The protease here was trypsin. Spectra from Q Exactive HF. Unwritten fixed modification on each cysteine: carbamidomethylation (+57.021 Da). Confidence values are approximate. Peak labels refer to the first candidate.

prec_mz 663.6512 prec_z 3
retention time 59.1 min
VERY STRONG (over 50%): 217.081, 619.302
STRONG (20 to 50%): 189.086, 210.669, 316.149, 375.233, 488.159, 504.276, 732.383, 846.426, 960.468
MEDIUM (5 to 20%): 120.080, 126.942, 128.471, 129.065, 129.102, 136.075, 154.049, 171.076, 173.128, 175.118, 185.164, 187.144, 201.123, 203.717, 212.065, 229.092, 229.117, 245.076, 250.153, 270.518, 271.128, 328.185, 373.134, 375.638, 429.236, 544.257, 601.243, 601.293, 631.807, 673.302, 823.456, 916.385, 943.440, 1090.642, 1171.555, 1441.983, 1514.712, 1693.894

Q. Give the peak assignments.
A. y1 +R 175.118, y3 +SL 375.233, y4 +E 504.276, y5 +D 619.302, y6 +L 732.383, y7 +N 846.426, y8 +N 960.468, b2 +SE 217.081, b3 +V 316.149, b4 +L 429.236, b5 +D 544.257, b6 +E 673.302, b8 +QD 916.385, y5-H2O 601.293, y8-NH3 943.440, y10-NH3 1171.555, a2 189.086, internal SL-CO 173.128, internal SL 201.123, internal NN 229.092, internal EV 229.117, internal DE 245.076, internal VLD 328.185, internal DEQ 373.134, internal DEQD 488.159

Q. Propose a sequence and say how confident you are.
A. SEVLDEQDINNLDESLR
Certainty: very strong

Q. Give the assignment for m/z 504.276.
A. The peak at m/z 504.276 belongs to y4, i.e. the last 4 residues (ESLR), charge 1+.

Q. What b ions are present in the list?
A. b2, b3, b4, b5, b6 and b8.

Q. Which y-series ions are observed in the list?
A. y1, y3, y4, y5, y6, y7 and y8.

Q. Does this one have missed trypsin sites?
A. None were missed.